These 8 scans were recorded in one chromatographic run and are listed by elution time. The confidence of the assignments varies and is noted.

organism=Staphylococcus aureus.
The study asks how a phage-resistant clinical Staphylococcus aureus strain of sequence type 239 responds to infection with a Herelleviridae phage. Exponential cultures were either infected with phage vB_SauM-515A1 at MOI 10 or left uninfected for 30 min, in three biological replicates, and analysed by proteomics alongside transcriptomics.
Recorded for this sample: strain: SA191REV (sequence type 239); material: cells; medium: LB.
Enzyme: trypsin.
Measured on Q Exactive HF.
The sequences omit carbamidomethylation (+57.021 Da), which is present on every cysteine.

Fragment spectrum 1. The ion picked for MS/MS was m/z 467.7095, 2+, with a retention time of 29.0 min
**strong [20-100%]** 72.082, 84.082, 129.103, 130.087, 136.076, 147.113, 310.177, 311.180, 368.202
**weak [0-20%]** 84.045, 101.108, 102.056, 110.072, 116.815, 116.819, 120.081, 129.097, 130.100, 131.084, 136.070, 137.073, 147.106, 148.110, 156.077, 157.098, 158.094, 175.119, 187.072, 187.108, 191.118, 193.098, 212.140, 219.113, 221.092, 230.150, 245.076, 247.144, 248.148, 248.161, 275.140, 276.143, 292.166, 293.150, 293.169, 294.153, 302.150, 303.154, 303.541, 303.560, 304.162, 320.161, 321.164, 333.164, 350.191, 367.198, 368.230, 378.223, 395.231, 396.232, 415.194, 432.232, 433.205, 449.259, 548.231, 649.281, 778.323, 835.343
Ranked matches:
1. VGETDEER 95%
Modified residues: none
Precursor mass error: +0.5 ppm
Intensity explained: 19%
Order taken from the database: none
Assignments: y1 (175.119); y2 (304.162); y3 (433.205); y4 (548.231); y5 (649.281); y6 (778.323); y7 (835.343); b2 (157.098); y1-17 (158.094); y3-18 (415.194); a2 (129.103); immonium V (72.082); immonium E-18 (84.045); immonium E (102.056)

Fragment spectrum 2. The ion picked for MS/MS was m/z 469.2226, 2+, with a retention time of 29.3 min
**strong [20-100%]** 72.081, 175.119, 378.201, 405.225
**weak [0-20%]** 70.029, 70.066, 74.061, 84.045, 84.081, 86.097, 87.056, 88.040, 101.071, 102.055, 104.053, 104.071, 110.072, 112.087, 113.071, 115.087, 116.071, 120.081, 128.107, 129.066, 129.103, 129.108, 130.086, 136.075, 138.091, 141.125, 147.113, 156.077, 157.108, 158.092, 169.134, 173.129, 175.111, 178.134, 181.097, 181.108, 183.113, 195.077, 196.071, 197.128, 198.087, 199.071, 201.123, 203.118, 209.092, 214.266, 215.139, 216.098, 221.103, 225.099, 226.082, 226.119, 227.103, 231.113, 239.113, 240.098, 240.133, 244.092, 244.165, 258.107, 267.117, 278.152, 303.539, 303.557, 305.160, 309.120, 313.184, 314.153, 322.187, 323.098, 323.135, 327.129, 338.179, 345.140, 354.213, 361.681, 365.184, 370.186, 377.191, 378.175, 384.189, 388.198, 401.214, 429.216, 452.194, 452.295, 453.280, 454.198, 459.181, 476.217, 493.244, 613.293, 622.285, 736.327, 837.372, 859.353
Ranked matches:
1. VTNEQSMK selected as M+1 90%
Modified residues: none
Intensity explained: 26%
Order taken from the database: none
Assignments: y1 (147.113); y2 (278.152); y3 (365.184); y4 (493.244); y5 (622.285); y6 (736.327); y7 (837.372); b2 (201.123); y1-18 (129.103); y1-17 (130.086); y4-17 (476.217); b2-18 (183.113); a2 (173.129); immonium V (72.081); immonium T (74.061); immonium E-18 (84.045); immonium K-17 (84.081); immonium N (87.056); immonium Q (101.071); immonium E (102.055); immonium M (104.053)

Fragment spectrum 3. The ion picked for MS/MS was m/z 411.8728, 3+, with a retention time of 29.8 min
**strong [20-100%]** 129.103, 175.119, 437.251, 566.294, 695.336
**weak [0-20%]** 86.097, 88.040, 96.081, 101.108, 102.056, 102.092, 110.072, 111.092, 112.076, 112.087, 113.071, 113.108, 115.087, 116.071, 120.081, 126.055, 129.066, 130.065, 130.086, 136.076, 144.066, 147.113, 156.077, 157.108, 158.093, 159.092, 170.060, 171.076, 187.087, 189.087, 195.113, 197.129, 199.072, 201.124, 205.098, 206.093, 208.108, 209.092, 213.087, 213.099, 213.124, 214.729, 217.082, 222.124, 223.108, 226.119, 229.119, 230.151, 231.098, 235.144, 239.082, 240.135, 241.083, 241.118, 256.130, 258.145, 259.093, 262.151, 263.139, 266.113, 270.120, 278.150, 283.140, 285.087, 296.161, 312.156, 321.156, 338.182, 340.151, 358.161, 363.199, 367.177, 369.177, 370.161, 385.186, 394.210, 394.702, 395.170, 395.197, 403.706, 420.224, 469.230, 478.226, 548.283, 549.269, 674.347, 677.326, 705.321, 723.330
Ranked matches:
1. DTTNKPVDTSR 80%
2. anything else 20%
Assignments: y1 (175.119); y2 (262.151); y3 (363.199); y4 (478.226); y6 (674.347); b2 (217.082); y1-18 (157.108); y1-17 (158.093); b2-18 (199.072); a1 (88.040); a2 (189.087); immonium K (101.108); immonium R-17 (112.087)

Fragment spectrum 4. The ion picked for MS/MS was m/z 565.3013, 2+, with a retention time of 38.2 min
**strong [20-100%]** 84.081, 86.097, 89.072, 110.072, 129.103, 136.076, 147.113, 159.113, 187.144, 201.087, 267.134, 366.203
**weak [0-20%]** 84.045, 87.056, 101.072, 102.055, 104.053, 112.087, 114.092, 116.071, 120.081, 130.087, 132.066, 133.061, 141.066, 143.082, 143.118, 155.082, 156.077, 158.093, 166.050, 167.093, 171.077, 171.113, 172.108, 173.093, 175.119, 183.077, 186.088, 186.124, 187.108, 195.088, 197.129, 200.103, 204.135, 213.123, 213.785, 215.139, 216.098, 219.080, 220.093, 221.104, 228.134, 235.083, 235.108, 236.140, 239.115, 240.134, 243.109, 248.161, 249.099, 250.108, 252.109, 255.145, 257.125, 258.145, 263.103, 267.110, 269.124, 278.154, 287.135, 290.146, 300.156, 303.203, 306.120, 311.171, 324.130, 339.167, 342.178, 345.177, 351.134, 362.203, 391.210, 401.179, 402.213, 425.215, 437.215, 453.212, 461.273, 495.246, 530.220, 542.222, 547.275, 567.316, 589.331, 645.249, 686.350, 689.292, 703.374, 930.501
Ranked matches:
1. AQGGINGAVNTK 99%
Modified residues: none
Precursor mass error: -0.6 ppm
Intensity explained: 23%
Order taken from the database: A1-Q2, G4-I5, G7-A8
Assignments: y1 (147.113); y2 (248.161); y3 (362.203); y4 (461.273); y6 (589.331); y7 (703.374); y10 (930.501); b2 (200.103); b3 (257.125); y1-18 (129.103); y1-17 (130.087); y3-17 (345.177); y7-17 (686.350); b2-17 (183.077); b3-18 (239.115); a2 (172.108); immonium Q-17 (84.045); immonium K-17 (84.081); immonium L/I (86.097); immonium N (87.056); immonium Q (101.072)

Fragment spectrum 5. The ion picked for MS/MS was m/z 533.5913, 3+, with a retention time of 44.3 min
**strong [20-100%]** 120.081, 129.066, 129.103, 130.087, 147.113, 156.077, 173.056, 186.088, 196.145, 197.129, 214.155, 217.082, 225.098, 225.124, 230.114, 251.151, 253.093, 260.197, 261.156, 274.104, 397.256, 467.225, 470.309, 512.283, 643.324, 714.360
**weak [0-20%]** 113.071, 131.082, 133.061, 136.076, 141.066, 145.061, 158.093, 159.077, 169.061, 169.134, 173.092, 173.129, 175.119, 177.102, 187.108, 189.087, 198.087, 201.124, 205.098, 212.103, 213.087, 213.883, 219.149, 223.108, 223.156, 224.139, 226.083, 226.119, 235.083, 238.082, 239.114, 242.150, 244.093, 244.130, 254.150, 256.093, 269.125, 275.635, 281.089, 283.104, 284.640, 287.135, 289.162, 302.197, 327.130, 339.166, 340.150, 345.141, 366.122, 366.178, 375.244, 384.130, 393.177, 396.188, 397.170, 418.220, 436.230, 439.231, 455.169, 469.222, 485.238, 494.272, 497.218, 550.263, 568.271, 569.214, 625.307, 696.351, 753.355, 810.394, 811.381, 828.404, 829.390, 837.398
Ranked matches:
1. QIDGATGQNAMN(deam)HIK 99%
Modified residues: deamidation on N12
Precursor mass error: +0.1 ppm
Intensity explained: 37%
Order taken from the database: Q1-I2, D3-A5, T6-Q8
Assignments: y1 (147.113); y2 (260.197); y3 (397.256); y4 (512.283); y5 (643.324); y6 (714.360); y7 (828.404); b2 (242.150); b5 (485.238); y1-18 (129.103); y1-17 (130.087); y4-18 (494.272); y7-17 (811.381); b2-18 (224.139); b2-17 (225.124); b3-18 (339.166); b3-17 (340.150); b4-18 (396.188); b4-17 (397.170); b5-18 (467.225); b6-18 (568.271); b8-18 (753.355); a2 (214.155); int GAT-18 (212.103); int GAT (230.114); int DGA (244.093); int TGQ-18 (269.125); int TGQ (287.135); int DGAT (345.141); int N(deam)HI (366.178); int AMN(deam)H (455.169); int MN(deam)HI (497.218)

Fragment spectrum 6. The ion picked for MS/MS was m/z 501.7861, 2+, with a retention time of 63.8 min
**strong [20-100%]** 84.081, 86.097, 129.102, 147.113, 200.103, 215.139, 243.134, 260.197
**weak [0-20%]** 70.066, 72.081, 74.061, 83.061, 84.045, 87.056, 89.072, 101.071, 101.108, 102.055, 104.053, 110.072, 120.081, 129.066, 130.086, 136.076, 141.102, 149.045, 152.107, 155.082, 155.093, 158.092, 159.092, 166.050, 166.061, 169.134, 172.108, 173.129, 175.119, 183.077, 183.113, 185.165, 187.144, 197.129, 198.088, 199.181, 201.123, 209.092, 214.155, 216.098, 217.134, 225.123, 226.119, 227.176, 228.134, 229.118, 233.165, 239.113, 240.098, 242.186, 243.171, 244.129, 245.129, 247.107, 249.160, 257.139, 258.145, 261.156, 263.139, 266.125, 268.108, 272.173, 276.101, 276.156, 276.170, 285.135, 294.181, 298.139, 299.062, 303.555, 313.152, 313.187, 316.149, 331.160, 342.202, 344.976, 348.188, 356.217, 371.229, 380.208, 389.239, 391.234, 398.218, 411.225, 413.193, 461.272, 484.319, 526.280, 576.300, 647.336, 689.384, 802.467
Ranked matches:
1. AQLLDLSNK selected as M+1 99%
Modified residues: none
Intensity explained: 43%
Order taken from the database: A1-Q2
Assignments: y1 (147.113); y2 (261.156); y3 (348.188); y4 (461.272); y5 (576.300); y6 (689.384); y7 (802.467); b2 (200.103); b3 (313.187); y1-18 (129.102); y1-17 (130.086); y2-17 (244.129); y3-17 (331.160); b2-17 (183.077); a2 (172.108); int DLS-18 (298.139); int DLS (316.149); int LLD (342.202); immonium Q-17 (84.045); immonium K-17 (84.081); immonium L/I (86.097); immonium N (87.056); immonium Q (101.071); immonium K (101.108)

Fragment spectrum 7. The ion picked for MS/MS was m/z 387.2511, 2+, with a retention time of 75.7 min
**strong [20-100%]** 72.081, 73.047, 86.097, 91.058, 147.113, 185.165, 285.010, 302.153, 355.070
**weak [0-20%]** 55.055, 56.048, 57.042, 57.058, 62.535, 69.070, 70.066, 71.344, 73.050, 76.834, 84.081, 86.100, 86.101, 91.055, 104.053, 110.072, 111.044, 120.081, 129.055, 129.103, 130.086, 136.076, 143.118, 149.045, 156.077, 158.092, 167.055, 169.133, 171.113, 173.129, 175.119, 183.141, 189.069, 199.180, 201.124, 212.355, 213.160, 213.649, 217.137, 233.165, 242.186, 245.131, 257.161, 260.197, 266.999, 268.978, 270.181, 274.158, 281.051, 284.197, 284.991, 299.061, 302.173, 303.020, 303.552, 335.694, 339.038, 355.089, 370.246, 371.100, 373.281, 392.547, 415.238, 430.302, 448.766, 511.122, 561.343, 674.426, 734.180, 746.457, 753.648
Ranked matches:
1. VLMGLIK 95%
Modified residues: none
Precursor mass error: -0.6 ppm
Intensity explained: 56%
Order taken from the database: none
Assignments: y1 (147.113); y2 (260.197); y3 (373.281); y4 (430.302); y5 (561.343); y6 (674.426); b2 (213.160); y1-18 (129.103); y1-17 (130.086); y2-18 (242.186); a2 (185.165); int GL-28 (143.118); int GL (171.113); int MG (189.069); int LM-28 (217.137); int LM (245.131); int GLI (284.197); int LMG (302.153); int LMGL (415.238); immonium V (72.081); immonium K-17 (84.081); immonium L/I (86.097); immonium M (104.053)

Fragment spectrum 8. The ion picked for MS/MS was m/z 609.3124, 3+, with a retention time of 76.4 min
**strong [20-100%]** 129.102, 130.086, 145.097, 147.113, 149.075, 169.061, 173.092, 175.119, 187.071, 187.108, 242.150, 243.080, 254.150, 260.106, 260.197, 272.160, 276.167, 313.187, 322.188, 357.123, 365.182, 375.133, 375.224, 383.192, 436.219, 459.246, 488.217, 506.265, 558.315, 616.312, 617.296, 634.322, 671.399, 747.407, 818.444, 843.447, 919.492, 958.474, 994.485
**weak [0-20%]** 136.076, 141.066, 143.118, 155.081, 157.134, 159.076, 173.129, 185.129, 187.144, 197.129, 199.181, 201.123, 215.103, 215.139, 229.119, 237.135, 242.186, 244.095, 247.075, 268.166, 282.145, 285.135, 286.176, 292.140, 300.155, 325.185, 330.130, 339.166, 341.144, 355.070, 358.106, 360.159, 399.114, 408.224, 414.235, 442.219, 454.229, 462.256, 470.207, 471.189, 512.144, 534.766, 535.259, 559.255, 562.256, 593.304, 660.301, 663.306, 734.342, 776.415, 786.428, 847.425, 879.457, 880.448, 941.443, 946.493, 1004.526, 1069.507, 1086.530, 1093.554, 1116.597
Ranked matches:
1. GVMN(deam)GIHAVVLATGNDTR 80%
2. anything else 20%
Assignments: y1 (175.119); y2 (276.167); y5 (562.256); y6 (663.306); y7 (734.342); y8 (847.425); y9 (946.493); y11 (1116.597); a2 (129.102)